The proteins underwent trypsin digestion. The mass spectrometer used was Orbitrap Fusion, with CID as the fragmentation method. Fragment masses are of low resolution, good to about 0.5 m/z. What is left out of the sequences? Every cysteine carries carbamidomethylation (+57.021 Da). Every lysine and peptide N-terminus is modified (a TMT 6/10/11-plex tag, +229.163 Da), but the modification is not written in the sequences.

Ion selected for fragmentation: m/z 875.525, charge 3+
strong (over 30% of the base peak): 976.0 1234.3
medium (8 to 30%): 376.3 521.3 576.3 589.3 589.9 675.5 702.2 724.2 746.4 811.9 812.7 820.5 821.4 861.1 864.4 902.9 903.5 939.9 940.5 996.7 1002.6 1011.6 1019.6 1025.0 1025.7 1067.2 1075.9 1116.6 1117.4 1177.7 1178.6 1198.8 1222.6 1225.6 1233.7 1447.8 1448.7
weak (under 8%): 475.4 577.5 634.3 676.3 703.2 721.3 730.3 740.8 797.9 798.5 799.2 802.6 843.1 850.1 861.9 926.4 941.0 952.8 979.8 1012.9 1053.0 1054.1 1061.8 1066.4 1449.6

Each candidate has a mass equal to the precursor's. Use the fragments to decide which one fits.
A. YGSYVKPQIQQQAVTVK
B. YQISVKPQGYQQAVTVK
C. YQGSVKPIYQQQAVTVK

(B)

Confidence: 99%
Marked peaks: 976.0 b(13)++, 940.5 b(12)++, 746.4 y(5), 675.5 y(4), 589.9 b(6)++, 1025.0 b(14)++, 1075.9 b(15)++, 820.5 b(5), 376.3 y(1), 576.3 y(3), 811.9 b(10)++, 1177.7 b(6), 1447.8 y(11), 521.3 b(2), 1002.6 y(7), 1178.6 b(6) iso1, 702.2 b(8)++ or y(15)+++, 724.2 y(11)++, 1222.6 y(9), 902.9 y(12)++, 952.8 y(13)++, 676.3 y(4) iso1, 634.3 b(3), 577.5 y(3) iso1, 721.3 b(4), 475.4 y(2), 730.3 b(9)++